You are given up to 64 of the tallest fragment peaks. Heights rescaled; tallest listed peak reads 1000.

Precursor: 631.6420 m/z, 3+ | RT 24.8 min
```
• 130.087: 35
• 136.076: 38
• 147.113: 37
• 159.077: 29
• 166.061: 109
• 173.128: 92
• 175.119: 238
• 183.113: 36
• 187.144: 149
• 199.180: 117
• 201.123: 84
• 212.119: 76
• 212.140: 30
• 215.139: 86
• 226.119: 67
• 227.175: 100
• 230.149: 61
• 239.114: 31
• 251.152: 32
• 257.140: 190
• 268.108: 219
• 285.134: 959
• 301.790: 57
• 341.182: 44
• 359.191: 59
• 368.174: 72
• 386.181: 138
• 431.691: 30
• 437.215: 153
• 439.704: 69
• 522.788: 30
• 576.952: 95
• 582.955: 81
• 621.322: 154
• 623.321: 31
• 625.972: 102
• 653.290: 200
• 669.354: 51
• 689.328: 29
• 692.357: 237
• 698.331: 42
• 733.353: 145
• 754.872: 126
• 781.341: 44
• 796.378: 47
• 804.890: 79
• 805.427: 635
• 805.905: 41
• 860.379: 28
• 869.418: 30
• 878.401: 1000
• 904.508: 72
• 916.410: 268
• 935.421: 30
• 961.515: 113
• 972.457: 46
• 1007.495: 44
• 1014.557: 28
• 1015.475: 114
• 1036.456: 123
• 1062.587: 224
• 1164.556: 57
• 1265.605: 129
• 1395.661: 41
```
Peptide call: FHTIETGTKPQTDFDR, secure
Mods: none
Chemical formula: C83H125N23O28
Precursor error: -1.2 ppm
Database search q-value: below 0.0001
Taxon: Sordaria macrospora
Neutral mass: 1891.904 Da
Stretches of unproven order: F1-H2, I4-E5, G7-K9, T12-D13, F14-D15
Interpreted peaks: int. TG 159.077, y(1) 175.119, int. TI-CO 187.144, int. TK-H2O 212.140, int. TI 215.139, int. PQ 226.119, int. TK 230.149, int. HT 239.114, a(2) 257.140, y(4)-NH3++ 268.108, b(2) 285.134, b(3)-H2O 368.174, b(3) 386.181, y(3) 437.215, y(7)++ 439.704, precursor-NH3+++ 625.972, y(5) 653.290, y(12)-NH3++ 689.328, y(6) 781.341, y(14)-NH3++ 796.378, y(14)++ 804.890, y(7)-H2O 860.379, b(8)-H2O 869.418, y(7) 878.401, y(10) 1164.556, y(11) 1265.605

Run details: The sample material stems from Sordaria macrospora. The sample: strain: R19027 (wild type); genotype: wild type; genome: PRJNA391581; material: mycelium; time: 7 days; medium: BMM liquid medium; method: trypsin digestion, pH 8. Enzymatic digestion was performed using trypsin.